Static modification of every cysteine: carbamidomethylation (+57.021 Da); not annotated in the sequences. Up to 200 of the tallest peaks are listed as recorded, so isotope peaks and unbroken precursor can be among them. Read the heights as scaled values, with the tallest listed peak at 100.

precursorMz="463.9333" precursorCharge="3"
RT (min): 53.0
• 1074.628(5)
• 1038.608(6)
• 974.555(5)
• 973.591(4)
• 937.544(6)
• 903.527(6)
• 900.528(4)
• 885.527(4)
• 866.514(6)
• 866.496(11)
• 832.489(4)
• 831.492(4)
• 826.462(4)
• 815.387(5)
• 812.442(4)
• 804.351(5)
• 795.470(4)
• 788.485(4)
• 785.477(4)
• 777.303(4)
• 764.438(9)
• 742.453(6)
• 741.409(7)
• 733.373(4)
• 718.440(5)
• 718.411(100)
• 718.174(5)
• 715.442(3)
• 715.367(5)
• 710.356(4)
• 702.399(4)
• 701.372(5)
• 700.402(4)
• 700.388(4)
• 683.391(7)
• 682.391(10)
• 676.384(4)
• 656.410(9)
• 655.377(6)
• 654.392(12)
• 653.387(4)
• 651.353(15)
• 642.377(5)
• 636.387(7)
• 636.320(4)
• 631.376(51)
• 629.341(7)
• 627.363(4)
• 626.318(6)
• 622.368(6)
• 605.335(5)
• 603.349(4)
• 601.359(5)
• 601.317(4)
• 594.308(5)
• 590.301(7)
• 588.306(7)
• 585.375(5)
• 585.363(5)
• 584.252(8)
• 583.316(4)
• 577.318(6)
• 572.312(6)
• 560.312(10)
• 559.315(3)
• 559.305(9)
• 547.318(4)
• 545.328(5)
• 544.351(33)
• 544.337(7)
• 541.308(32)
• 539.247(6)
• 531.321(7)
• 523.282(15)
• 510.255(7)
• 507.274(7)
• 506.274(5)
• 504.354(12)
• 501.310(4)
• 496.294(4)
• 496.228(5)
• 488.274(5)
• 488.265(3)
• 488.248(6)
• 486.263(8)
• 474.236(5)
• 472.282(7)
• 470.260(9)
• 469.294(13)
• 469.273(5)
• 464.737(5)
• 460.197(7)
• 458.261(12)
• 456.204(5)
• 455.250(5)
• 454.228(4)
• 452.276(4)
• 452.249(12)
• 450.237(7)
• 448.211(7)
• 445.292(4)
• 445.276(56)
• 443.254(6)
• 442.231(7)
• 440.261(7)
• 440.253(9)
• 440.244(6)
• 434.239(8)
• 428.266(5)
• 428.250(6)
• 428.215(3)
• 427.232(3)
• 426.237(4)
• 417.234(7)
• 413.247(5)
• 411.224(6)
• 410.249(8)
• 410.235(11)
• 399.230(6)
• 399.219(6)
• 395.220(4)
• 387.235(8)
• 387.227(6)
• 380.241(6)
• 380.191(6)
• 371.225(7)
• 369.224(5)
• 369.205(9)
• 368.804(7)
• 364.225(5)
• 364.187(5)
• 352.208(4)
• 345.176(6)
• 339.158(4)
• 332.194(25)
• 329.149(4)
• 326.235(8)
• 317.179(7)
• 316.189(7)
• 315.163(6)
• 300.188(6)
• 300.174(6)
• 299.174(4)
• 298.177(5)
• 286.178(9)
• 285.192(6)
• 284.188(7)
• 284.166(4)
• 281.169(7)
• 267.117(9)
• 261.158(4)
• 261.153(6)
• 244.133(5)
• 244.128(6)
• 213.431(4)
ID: TTLTAAISSVLANK
Posterior probability: 90%
Molecular formula: C60H108N16O21; Monoisotopic mass: 1388.7875 Da; Precursor error: -6.8 ppm; Bond coverage: 10 of 13; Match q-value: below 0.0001; Protein match: Elongation factor Tu (tuf, A0A3M7L765); Taxon: Chryseobacterium nematophagum; Observed mass: 1388.778 Da
Assignments:
- y2, 261.153
- y3, 332.194
- y4, 445.276
- y5, 544.351
- y6, 631.376
- y7, 718.411
- y8, 831.492
- y11, 1074.628
- b3, 316.189
- b4, 417.234
- b5, 488.274
- b6, 559.305
- y2-17, 244.128
- y3-17, 315.163
- y4-17, 428.250
- y7-18, 700.402
- y7-17, 701.372
- y9-17^2+, 443.254
- b3-18, 298.177
- b4-18, 399.219
- b5-18, 470.260
- b6-18, 541.308
- b7-18, 654.392
- b8-18, 741.409
- p-17^3+, 458.261
- LTA internal, 286.178
- TLTA internal, 387.227
- y8 isotope, 832.489

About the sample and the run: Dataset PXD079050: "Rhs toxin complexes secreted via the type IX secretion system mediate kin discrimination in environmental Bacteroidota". Taxon: Chryseobacterium nematophagum. Recorded for this sample: material: culture supernatant (secreted proteins); time: overnight culture; extract: TCA precipitation. Proteolysis: trypsin. The measurements were made on timsTOF HT.